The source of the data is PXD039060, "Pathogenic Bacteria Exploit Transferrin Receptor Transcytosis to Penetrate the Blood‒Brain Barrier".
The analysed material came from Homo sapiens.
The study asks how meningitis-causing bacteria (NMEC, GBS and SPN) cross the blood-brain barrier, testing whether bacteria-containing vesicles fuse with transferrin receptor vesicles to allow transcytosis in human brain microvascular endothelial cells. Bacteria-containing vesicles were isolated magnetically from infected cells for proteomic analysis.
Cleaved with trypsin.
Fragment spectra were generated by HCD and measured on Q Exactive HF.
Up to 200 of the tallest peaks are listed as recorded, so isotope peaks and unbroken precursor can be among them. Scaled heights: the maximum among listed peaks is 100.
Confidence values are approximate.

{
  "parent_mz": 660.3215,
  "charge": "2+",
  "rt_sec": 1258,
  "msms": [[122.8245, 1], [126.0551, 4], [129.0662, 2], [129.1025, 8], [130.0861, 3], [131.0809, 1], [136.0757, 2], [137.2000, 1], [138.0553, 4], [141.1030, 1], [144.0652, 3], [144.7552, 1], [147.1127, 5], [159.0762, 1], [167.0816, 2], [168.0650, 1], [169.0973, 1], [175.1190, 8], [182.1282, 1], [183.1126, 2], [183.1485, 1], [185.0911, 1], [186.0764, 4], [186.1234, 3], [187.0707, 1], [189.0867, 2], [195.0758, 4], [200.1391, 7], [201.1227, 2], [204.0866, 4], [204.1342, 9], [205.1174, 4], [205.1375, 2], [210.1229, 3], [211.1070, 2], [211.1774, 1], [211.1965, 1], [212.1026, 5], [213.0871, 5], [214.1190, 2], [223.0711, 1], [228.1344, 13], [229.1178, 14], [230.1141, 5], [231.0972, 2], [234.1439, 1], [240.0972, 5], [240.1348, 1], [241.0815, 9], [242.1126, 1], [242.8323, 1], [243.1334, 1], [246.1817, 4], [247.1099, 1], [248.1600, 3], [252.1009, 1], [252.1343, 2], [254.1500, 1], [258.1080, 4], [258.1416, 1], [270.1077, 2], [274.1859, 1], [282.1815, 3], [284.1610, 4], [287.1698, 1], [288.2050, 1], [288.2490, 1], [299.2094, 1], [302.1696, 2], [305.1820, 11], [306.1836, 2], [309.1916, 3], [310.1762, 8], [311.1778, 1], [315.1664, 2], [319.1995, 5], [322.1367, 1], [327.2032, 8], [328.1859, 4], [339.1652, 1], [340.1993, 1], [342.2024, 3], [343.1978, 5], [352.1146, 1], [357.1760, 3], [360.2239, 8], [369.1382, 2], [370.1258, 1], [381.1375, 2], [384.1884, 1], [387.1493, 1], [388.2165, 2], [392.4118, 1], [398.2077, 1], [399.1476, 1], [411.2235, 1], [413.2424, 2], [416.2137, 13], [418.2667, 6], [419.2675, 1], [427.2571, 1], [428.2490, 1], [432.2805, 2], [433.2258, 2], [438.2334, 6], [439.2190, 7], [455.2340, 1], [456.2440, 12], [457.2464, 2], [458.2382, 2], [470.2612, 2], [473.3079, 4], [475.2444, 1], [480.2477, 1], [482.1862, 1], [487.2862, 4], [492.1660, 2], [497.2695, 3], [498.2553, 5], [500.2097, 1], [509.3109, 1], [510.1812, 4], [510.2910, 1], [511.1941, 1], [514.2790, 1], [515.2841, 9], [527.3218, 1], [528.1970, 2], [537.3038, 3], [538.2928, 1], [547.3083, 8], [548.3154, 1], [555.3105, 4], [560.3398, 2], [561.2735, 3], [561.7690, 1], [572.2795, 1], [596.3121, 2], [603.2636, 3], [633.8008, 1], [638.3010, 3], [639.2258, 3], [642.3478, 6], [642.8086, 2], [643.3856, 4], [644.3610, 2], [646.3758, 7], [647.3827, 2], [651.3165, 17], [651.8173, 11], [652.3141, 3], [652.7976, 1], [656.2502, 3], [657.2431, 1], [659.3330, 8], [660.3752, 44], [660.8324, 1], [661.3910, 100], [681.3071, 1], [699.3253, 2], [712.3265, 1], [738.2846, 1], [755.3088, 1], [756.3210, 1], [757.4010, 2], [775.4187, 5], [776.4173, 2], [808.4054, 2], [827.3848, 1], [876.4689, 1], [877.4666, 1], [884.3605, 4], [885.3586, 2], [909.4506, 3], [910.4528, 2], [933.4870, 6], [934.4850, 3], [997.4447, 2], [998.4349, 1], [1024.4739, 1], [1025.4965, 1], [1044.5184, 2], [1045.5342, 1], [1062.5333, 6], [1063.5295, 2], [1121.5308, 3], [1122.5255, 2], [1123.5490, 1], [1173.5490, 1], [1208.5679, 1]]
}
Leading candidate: QEEGTEVELTGK (prob. 0.99)
Modifications: none
Formula: C54H90N14O24
Theoretical neutral mass: 1318.6252 Da
Mass error: +2.4 ppm
Share of listed intensity explained: 25%
Bond coverage: 10 of 11
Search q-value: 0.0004
Protein: Alpha-2-macroglobulin (A2M, Q7SIH1)
Position in protein: 327-338
Cleavage: one end was not made by the enzyme
Order not fixed by the main ion series: Q1-E2
Peak labels: 147.1127 = y1, 204.1342 = y2, 305.1820 = y3, 418.2667 = y4, 547.3083 = y5, 646.3758 = y6, 775.4187 = y7, 388.2165 = y7²⁺, 876.4689 = y8, 933.4870 = y9, 1062.5333 = y10, 258.1080 = b2, 387.1493 = b3, 129.1025 = y1-H2O, 130.0861 = y1-NH3, 186.1234 = y2-H2O, 287.1698 = y3-H2O, 458.2382 = y9-H2O²⁺, 1044.5184 = y10-H2O, 240.0972 = b2-H2O, 241.0815 = b2-NH3, 369.1382 = b3-H2O, 370.1258 = b3-NH3, 528.1970 = b5-NH3, 656.2502 = b6-H2O, 884.3605 = b8-H2O, 997.4447 = b9-H2O, 998.4349 = b9-NH3, 230.1141 = a2, 651.3165 = precursor-H2O²⁺, 342.2024 = int. VEL, 205.1375 = y2 M+1, 306.1836 = y3 M+1, 419.2675 = y4 M+1, 548.3154 = y5 M+1, 647.3827 = y6 M+1, 651.8173 = precursor-H2O²⁺ M+1, 652.3141 = precursor-H2O²⁺ M+2, 776.4173 = y7 M+1, 877.4666 = y8 M+1, 885.3586 = b8-H2O M+1, 934.4850 = y9 M+1, 1063.5295 = y10 M+1